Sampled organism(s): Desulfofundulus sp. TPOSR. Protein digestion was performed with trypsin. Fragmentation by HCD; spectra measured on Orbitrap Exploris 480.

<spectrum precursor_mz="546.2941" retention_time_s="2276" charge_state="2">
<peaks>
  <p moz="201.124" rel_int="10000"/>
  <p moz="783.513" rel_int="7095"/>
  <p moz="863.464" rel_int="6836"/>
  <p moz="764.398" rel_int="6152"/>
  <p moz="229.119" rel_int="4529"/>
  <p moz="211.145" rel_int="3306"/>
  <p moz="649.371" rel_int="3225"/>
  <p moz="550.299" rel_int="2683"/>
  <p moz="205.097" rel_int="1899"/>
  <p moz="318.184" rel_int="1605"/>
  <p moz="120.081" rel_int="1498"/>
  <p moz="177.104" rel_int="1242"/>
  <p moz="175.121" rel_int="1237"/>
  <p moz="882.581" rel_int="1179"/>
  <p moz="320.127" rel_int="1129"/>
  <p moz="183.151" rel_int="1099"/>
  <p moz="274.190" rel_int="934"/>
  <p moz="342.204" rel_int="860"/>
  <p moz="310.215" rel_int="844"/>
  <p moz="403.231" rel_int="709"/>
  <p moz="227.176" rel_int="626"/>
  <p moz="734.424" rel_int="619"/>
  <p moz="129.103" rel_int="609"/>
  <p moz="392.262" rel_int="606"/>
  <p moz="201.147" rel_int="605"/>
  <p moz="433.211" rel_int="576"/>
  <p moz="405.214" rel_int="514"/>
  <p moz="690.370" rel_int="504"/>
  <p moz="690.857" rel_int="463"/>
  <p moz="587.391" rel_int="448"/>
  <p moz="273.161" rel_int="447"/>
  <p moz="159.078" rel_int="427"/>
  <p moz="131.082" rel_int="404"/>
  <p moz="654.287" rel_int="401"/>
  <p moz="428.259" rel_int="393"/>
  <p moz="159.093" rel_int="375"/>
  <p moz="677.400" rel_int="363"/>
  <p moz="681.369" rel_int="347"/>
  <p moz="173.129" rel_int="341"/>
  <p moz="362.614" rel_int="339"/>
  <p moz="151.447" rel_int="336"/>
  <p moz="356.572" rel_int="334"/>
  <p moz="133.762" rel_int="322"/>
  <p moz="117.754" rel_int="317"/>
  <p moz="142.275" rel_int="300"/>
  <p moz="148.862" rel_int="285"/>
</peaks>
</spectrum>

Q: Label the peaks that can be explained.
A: y1 +R = 175.121; y2 +V = 274.190; y3 +E = 403.231; y4 +F = 550.299; y5 +V = 649.371; y6 +D = 764.398; y7 +V = 863.464; b2 +DI = 229.119; a2 = 201.124; imm(F) = 120.081

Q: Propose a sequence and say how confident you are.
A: {"DIVDVFEVR": 0.99}

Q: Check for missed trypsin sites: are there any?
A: No site was missed.

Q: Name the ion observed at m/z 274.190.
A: m/z 274.190 = y2; the last 2 residues (VR), charge 1+.

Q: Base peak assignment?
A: The peak at m/z 201.124 belongs to a2, i.e. the first 2 residues (DI), charge 1+, minus CO.

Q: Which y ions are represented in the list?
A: y1, y2, y3, y4, y5, y6 and y7.